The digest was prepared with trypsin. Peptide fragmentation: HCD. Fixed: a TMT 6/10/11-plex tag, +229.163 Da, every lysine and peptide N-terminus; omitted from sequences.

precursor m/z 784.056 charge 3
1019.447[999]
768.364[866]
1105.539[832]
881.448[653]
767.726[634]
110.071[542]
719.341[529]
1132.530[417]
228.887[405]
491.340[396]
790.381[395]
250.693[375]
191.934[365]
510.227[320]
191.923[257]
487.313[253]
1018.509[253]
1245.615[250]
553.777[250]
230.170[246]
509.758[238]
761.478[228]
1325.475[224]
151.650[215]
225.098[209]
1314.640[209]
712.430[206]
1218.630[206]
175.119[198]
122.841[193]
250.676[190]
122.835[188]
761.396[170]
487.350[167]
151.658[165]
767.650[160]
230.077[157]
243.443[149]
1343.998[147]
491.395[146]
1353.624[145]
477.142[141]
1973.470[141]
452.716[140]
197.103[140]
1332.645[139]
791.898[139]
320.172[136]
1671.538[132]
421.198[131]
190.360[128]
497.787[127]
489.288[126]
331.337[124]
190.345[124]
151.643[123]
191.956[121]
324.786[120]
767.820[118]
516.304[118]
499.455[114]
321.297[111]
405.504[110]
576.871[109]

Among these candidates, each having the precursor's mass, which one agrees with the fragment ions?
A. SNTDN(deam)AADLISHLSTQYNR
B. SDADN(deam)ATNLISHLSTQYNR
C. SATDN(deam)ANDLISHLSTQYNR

C, SATDN(deam)ANDLISHLSTQYNR.

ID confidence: 0.98
Peak annotations: y1 (175.119), y6 (768.364), y7 (881.448), y8 (1018.509), y8^2 (509.758), y9 (1105.539), y10 (1218.630), b3 (489.288), b5 (719.341), b6 (790.381), b8 (1019.447), b9 (1132.530), b10 (1245.615), b11 (1332.645), b13^2 (791.898), b11-H2O (1314.640), internal SH-CO (197.103), internal SH (225.098), internal ND (230.077), imm(H) (110.071), intact tag (230.170)